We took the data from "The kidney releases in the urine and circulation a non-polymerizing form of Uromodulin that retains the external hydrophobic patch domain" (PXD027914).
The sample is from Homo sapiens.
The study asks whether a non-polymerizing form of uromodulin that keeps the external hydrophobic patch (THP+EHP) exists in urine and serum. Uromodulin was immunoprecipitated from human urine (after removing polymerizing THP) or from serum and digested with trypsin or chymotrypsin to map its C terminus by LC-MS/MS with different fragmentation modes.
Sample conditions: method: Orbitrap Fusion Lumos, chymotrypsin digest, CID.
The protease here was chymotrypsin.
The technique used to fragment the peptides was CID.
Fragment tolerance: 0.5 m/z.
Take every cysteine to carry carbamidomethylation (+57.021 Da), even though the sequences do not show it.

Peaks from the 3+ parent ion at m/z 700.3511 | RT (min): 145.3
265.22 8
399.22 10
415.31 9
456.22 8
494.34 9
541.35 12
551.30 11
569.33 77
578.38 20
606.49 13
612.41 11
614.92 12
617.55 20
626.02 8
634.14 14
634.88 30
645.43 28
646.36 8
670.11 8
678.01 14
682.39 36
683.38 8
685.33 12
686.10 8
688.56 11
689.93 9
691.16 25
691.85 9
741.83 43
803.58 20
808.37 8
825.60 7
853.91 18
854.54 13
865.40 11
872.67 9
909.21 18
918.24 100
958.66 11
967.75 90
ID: YLDCPELTEIGSKVTQVF
Reliability: 90%
Competing matches: -
Monoisotopic mass: 2098.0293 Da; Error: +1.1 ppm; Backbone bonds with an ion: 7 of 17; Protein match: Protocadherin Fat 4 (FAT4, Q6V0I7); Organism: Homo sapiens; Measured neutral mass: 2098.031 Da
Fragment assignments:
m/z 918.24: b16^2
m/z 967.75: b17^2
m/z 803.58: b14^2
m/z 853.91: b15^2
m/z 958.66: b17-H2O^2
m/z 865.40: y8
m/z 689.93: b12^2
m/z 494.34: y4
m/z 808.37: y7
m/z 265.22: y2